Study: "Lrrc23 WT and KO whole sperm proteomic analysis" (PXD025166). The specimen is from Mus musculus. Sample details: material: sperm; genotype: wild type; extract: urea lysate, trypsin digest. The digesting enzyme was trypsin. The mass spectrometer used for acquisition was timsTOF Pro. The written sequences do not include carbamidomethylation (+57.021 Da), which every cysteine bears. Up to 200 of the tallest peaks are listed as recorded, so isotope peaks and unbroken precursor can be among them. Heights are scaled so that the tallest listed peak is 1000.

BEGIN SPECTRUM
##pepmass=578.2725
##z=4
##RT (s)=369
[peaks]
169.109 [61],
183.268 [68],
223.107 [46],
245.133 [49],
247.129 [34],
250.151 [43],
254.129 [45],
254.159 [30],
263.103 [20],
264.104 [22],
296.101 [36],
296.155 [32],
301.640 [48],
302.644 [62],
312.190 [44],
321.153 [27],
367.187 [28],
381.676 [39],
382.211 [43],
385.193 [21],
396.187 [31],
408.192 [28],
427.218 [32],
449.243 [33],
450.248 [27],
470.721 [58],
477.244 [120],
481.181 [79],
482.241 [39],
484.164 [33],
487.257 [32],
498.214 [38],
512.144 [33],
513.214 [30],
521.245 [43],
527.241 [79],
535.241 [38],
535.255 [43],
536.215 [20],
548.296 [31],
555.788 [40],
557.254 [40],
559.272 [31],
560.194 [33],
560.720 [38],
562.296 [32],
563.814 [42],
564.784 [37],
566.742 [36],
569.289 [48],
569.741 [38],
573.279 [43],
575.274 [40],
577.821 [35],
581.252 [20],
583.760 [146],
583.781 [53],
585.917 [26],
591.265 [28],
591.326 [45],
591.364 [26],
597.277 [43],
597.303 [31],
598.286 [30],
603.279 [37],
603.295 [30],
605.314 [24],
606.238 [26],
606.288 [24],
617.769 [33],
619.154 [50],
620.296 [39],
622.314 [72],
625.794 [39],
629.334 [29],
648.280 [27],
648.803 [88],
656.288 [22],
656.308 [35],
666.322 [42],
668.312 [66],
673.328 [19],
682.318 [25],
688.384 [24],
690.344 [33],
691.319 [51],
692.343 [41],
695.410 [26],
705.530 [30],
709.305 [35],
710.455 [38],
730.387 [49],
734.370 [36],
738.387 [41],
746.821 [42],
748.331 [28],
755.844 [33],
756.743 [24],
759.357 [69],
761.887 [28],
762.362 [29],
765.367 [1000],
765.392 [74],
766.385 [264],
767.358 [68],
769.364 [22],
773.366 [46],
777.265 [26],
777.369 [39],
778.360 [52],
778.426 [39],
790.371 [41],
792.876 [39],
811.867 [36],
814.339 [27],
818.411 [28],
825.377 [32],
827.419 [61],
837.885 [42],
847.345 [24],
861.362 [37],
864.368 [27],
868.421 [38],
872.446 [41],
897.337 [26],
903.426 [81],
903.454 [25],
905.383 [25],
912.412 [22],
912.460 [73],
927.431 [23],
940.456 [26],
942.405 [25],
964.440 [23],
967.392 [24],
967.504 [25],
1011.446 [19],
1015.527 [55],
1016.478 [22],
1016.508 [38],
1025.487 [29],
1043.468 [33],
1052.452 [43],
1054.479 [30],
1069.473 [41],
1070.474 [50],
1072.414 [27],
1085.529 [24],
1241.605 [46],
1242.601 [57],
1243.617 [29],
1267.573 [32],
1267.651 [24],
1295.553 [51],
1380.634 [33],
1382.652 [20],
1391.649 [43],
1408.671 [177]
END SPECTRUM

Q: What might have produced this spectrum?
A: NNRPHASYEPELHPAVCYR
How sure: 0.99

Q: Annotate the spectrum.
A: 765.367 y6 | 1408.671 b12 | 477.244 internal-PELH | 481.181 y3-NH3 | 759.357 b7-H2O | 767.358 y12++ | 668.312 y5 | 470.721 b8++ | 1242.601 y10 iso1 | 1015.527 y8 | 583.781 b10++ | 1295.553 b11 | 1070.474 b9 iso1 | 301.640 b5-NH3++ | 1241.605 y10 | 773.366 b13++ | 597.277 y4 | 1391.649 b12-NH3 | 1052.452 b9-NH3 | 837.885 y14-NH3++ | 1069.473 b9 | 482.241 b4 | 777.369 b7 | 498.214 y3 | 535.241 b9++ | 690.344 b6 | 1267.573 a11 | 598.286 y4 iso1 | 367.187 b3-H2O | 748.331 y6-NH3 | 321.153 y2-NH3 | 648.280 b11++ | 385.193 b3

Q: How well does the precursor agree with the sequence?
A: Against the calculated m/z of 578.2763, the error is -6.5 ppm.

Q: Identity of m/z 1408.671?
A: Peak m/z 1408.671 -> b12: the first 12 residues (NNRPHASYEPEL), charge 1+.

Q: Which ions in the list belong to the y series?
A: y3, y4, y5, y6, y8, y10 and y12.